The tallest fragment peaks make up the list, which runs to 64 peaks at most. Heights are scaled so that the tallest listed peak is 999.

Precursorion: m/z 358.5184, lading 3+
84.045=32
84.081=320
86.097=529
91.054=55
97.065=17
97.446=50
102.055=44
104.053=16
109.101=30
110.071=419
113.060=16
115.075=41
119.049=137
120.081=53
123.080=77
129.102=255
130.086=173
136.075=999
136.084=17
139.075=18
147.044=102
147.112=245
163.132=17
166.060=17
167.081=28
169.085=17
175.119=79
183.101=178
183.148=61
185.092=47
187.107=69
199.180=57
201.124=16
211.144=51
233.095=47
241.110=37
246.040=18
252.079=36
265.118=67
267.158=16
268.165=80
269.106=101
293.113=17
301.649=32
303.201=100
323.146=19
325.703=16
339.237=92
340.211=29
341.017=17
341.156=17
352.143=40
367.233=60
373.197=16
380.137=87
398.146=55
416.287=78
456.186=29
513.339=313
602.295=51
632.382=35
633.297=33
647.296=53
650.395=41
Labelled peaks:
  147.112 y1 +K
  303.201 y3 +GV
  416.287 y4 +L
  513.339 y5 +P
  650.395 y6 +H
  325.703 y6^2
  293.113 b2 +YE
  129.102 y1-18
  130.086 y1-17
  265.118 a2
  183.148 internal PL-28
  211.144 internal PL
  241.110 internal MH-28
  268.165 internal PLG
  269.106 internal MH
  367.233 internal PLGV
  380.137 internal EMH-18
  398.146 internal EMH
  84.045 immonium E-18
  84.081 immonium K-17
  86.097 immonium L/I
  102.055 immonium E
  104.053 immonium M
  110.071 immonium H
  136.075 immonium Y
First choice: YEMHPLGVK, probability 99%
Modified residues: none
Theoretical neutral mass: 1072.5376 Da
Precursor error: -3.9 ppm
Matched intensity: 71%
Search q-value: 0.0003
Species: Mus musculus
Observed mass: 1072.533 Da
Order taken from the database: Y1-E2, G7-V8

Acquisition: The sample was sourced from Mus musculus. Conditions of this sample: material: whole brain lysate immunoprecipitate; treatment: anti-Gαo IP, GTPγS; dose: 100 µM nucleotide; extract: gel plug in-gel tryptic digest. Proteolysis: trypsin. For these measurements the instrument was Q Exactive Plus and fragmentation was done by HCD.